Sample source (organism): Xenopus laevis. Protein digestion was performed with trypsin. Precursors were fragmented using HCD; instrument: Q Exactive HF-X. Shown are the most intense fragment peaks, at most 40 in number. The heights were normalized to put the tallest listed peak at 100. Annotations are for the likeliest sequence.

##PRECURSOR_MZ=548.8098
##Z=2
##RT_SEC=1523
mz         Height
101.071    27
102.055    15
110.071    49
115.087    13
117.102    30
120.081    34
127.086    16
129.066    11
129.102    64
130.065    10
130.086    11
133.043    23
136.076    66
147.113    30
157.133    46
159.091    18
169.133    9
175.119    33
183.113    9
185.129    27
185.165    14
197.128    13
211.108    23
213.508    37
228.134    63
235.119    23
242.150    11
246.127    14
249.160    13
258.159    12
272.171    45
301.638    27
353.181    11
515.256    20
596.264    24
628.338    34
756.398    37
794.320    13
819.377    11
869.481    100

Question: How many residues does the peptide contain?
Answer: Peptide length = 9 residues.

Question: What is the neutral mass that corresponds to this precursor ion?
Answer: The value is 1095.605 Da, the product of (m/z − 1.00728) and 2.

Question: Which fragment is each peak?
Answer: 175.119 -> y1 +R | 272.171 -> y2 +P | 515.256 -> y4 +NE | 628.338 -> y5 +L | 756.398 -> y6 +Q | 869.481 -> y7 +L | 228.134 -> b2 +VQ | 211.108 -> b2-NH3 | 101.071 -> imm Q | 102.055 -> imm E

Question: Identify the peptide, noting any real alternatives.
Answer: VQLQLNEPR
Reliability: firm, 99%